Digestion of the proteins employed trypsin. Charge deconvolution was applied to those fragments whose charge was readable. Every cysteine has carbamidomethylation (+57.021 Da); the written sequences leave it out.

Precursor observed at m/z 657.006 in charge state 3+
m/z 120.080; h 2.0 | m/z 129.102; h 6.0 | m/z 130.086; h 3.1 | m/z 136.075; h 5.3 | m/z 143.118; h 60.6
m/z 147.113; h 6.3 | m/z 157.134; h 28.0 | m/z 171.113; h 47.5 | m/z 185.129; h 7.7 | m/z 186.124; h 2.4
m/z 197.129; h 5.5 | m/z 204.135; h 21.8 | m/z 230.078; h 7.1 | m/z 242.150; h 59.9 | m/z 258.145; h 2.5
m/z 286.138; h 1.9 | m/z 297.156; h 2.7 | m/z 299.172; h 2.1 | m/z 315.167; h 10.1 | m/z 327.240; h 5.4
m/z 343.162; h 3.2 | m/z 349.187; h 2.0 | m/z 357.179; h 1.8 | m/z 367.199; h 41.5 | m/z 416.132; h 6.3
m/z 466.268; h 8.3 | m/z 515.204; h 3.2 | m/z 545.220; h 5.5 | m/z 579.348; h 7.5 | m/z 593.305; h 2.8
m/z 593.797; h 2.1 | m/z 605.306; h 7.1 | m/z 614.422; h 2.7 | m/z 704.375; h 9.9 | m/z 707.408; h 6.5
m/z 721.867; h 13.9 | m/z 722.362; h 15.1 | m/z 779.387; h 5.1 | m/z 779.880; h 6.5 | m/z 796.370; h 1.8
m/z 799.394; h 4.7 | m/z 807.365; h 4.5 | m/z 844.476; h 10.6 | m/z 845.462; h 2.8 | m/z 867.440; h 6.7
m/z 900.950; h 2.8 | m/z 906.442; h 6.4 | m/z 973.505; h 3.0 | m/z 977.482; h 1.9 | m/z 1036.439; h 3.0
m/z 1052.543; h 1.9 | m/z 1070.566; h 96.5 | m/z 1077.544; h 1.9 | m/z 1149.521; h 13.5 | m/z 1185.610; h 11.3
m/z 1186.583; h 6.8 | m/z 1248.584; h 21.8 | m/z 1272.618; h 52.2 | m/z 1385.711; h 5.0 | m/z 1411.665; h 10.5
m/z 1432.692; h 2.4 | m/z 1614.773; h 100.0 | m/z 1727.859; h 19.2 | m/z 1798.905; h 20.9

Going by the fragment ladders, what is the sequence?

Precursor: m/z 657.006; charge: 3+; neutral mass: 1967.996 Da.

y series from the C-terminal end, starting value H2O + H+ (19.018):
y1 147.113: +128.095 = K
y2 204.135: +57.022 = G
y3 367.199: +163.064 = Y
y4 466.268: +99.069 = V
y5 579.348: +113.080 = L/I
y6 707.408: +128.060 = Q
y7 844.476: +137.068 = H
y8 973.505: +129.029 = E
y9 1070.566: +97.061 = P
y10 1185.610: +115.044 = D
y12 1385.711: +200.101 = maybe L/I + S, or T + V; order not shown
y? 1614.773: +229.062 = maybe D + N; order not shown
y? 1727.859: +113.086 = L/I
y? 1798.905: +71.046 = A
What is left from the last y ion to MH+: 170.10 = maybe A + V, or G + L/I; order not shown

The b series is read from the N-terminus and starts from a proton (1.007):
b2 171.113: +170.106 = maybe A + V, or G + L/I; order not shown
b3 242.150: +71.037 = A

Result: (170.106 Da)AL(229.062 Da)(200.101 Da)DPEHQLVYGK, incomplete where a mass is shown. Mass does not tell L from I, so L stands for either.

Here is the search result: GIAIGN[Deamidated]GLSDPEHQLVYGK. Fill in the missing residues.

GI accounts for the 170.106 gap (calc. 170.106).
GN[Deamidated]G accounts for the 229.062 gap (calc. 229.070).
LS accounts for the 200.101 gap (calc. 200.116).
Its calculated mass is 1967.995 Da, and the precursor gives 1967.996.

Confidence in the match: 95%
Identified fragments:
| m/z | ion |
|---|---|
| 147.11 | y(1) |
| 204.14 | y(2) |
| 367.20 | y(3) |
| 466.27 | y(4) |
| 579.35 | y(5) |
| 707.41 | y(6) |
| 844.48 | y(7) |
| 973.51 | y(8) |
| 1070.57 | y(9) |
| 1185.61 | y(10) |
| 593.31 | y(10)^2 |
| 1272.62 | y(11) |
| 1385.71 | y(12) |
| 721.87 | y(13)^2 |
| 779.39 | y(14)^2 |
| 1614.77 | y(15) |
| 1727.86 | y(16) |
| 1798.91 | y(17) |
| 171.11 | b(2) |
| 242.15 | b(3) |
| 129.10 | y(1)-H2O |
| 130.09 | y(1)-NH3 |
| 186.12 | y(2)-H2O |
| 349.19 | y(3)-H2O |
| 1052.54 | y(9)-H2O |
| 799.39 | y(15)-NH3^2 |
| 143.12 | a(2) |
| 157.13 | internal-IA-CO |
| 185.13 | internal-IA |
| 230.08 | internal-GN[Deamidated]G |
| 258.15 | internal-GLS |
| 286.14 | internal-IGN[Deamidated] |
| 343.16 | internal-IGN[Deamidated]G |
| 357.18 | internal-AIGN[Deamidated] |
| 605.31 | internal-PEHQL |
| 704.38 | internal-PEHQLV |
| 136.08 | imm(Y) |